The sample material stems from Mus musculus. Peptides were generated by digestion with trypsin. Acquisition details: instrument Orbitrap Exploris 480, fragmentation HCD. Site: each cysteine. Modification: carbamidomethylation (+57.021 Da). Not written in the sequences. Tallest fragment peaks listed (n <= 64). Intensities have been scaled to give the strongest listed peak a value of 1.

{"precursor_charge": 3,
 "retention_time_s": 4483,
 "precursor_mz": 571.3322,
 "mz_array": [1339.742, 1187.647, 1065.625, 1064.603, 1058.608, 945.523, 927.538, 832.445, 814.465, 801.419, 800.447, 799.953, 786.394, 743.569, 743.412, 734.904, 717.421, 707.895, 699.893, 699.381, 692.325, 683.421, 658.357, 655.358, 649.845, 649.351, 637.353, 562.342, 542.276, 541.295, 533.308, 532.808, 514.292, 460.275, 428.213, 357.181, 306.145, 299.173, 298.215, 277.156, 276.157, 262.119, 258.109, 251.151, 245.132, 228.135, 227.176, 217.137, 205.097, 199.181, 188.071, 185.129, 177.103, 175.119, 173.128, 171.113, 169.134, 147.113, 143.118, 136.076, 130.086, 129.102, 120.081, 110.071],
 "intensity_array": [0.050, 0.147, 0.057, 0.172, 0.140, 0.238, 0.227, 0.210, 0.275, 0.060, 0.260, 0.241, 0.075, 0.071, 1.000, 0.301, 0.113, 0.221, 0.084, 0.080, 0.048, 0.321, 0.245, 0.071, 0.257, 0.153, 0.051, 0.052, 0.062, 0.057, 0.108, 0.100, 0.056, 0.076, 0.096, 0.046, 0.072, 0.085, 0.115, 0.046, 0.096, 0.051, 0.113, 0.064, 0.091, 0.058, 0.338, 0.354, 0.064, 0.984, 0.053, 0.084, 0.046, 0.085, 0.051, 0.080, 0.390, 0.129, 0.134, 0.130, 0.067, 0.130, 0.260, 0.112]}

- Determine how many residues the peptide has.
  Residue count: 15.

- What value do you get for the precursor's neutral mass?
  From (m/z − 1.00728) × 3 we get 1710.975 Da.

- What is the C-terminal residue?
  That is lysine (K).

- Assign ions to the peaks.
  * 147.11 = y(1) +K
* 276.16 = y(2) +E
* 460.28 = y(4) +AL
* 717.42 = y(6) +KE
* 832.45 = y(7) +D
* 945.52 = y(8) +L
* 1058.61 = y(9) +L
* 1187.65 = y(10) +E
* 658.36 = y(11)^2 +Q
* 707.90 = y(12)^2 +V
* 743.41 = y(13)^2 +A
* 799.95 = y(14)^2 +L
* 227.18 = b(2) +LL
* 298.22 = b(3) +A
* 562.34 = b(10)^2
* 129.10 = y(1)-H2O
* 130.09 = y(1)-NH3
* 649.35 = y(11)-H2O^2
* 649.85 = y(11)-NH3^2
* 699.38 = y(12)-NH3^2
* 734.90 = y(13)-NH3^2
* 637.35 = b(6)-NH3
* 199.18 = a(2)
* 143.12 = int(AV-CO)
* 171.11 = int(AV)
* 185.13 = int(LA)
* 228.14 = int(VQ)
* 258.11 = int(QE)
* 299.17 = int(AVQ)
* 428.21 = int(AVQE)

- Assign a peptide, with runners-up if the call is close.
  {"LLAVQELLDKEALEK": 0.99}

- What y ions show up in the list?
  y1, y2, y4, y6, y7, y8, y9, y10, y11, y12, y13 and y14.

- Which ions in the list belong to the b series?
  b2, b3 and b10.